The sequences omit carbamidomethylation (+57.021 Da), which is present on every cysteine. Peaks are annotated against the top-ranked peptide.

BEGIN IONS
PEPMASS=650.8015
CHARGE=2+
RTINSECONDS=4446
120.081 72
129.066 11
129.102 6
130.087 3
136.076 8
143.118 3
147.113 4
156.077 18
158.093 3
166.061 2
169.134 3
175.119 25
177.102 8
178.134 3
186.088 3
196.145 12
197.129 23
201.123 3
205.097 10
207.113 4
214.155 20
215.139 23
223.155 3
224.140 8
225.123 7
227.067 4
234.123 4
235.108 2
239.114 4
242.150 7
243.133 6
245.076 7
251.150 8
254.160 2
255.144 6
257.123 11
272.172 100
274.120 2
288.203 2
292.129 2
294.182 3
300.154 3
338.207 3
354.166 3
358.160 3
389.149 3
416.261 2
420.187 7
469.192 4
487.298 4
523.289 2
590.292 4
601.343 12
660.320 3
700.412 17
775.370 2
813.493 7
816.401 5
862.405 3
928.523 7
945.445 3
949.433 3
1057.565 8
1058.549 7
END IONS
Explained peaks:
y1+ +H: 156.077
y2+ +T: 257.123
y3+ +Y: 420.187
y5+ +GL: 590.292
y7+ +GQ: 775.370
y8+ +S: 862.405
y9+ +S: 949.433
b2+ +FG: 205.097
y2-H2O+: 239.114
a2+: 177.102
int. GFS-H2O: 274.120
int. GFS: 292.129
Imm-F: 120.081
Imm-Y: 136.076
Possible sequences:
1. FGFSSGQGLYTH (fairly high, 95%)
Elemental formula: C60H81N15O18
Calculated monoisotopic mass: 1299.5884 Da
Intensity explained: 27%
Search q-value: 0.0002
Species: Proteus mirabilis
Neutral mass: 1299.588 Da
Termini: one end was not made by the enzyme
Stretches of unproven order: F1-G2, G6-Q7, G8-L9

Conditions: Species listed for the study: Candida albicans and Proteus mirabilis HI4320. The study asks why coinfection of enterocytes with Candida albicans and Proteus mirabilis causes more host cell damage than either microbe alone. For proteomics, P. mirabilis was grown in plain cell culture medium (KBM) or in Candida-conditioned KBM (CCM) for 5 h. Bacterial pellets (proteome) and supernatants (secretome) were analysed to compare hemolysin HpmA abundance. The proteins had been digested by trypsin. Instrument used: Q Exactive HF.